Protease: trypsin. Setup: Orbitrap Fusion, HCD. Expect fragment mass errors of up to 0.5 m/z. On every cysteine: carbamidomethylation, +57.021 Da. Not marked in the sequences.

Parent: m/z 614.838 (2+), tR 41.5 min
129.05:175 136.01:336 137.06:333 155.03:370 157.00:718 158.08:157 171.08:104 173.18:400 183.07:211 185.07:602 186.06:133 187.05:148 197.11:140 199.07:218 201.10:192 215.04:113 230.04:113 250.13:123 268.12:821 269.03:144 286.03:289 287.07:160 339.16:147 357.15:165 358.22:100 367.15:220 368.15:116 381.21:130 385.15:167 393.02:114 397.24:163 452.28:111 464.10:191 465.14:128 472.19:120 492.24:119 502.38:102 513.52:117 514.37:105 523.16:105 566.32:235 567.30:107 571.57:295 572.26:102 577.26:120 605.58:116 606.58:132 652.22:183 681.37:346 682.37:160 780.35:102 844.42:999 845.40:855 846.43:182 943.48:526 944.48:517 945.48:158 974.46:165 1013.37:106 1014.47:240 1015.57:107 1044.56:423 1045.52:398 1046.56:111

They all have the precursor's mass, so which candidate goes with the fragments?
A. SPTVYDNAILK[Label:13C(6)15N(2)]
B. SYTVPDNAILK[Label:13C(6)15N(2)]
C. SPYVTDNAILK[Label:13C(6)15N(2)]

SPTVYDNAILK[Label:13C(6)15N(2)], choice A. Matched b and y ions: 15 for A, 7 for B and 10 for C.

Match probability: 99%
Fragment annotation:
155.03	y1+
268.12	y2+
381.21	y3+
452.28	y4+
566.32	y5+
681.37	y6+
844.42	y7+
943.48	y8+
472.19	y8++
1044.56	y9+
185.07	b2+
286.03	b3+
385.15	b4+
250.13	y2-H2O+
367.15	b4-H2O+
157.00	a2+
357.15	a4+
136.01	immonium Y
567.30	y5+ M+1
682.37	y6+ M+1